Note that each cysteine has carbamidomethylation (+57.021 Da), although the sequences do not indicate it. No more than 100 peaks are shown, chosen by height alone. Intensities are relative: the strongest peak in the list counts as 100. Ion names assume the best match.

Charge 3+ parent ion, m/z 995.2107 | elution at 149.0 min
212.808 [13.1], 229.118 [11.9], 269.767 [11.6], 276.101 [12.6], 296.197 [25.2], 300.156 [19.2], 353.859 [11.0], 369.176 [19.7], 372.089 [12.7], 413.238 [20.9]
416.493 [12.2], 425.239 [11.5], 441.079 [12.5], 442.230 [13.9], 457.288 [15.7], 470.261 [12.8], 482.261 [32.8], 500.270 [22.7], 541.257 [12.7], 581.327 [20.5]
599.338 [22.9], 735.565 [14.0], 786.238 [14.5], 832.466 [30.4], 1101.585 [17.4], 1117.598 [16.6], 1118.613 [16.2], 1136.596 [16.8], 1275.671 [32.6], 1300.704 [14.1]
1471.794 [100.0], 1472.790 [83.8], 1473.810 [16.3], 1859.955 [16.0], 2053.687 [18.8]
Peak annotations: y14 (1471.79); y14 isotope (1472.79); b5-H2O (482.26); y12 (1275.67); y7 (832.47); b3-H2O (296.20); b5 (500.27); int LADL (413.24); int LAD (300.16); y21++ (1136.60); y10 (1117.60); y17 (1859.96); y4 (457.29); int M(ox)Q (276.10); int DL (229.12)
Proposed sequence: ISLADLVAIVEIM(ox)QPVGTGLDVFEGRPK
How sure: probable, 90%
PTMs: oxidation on M13; Chemical formula: C134H223N33O41S; Calculated mass: 2982.6100 Da; Intensity explained: 61%; Protein: glutathione transferase (gstt1a, A0A671X715); Position in protein: 203-230; Protein's organism: Sparus aurata; Residues whose order the peaks leave open: I1-D5, L6-V7, A8-E11, I12-Q14, P15-V16, G17-T18, G19-D21, V22-E24, G25-K28

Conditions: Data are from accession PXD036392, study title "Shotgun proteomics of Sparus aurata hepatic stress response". The biological material was derived from Sparus aurata. Peptides were generated by digestion with trypsin. Recorded on Q Exactive.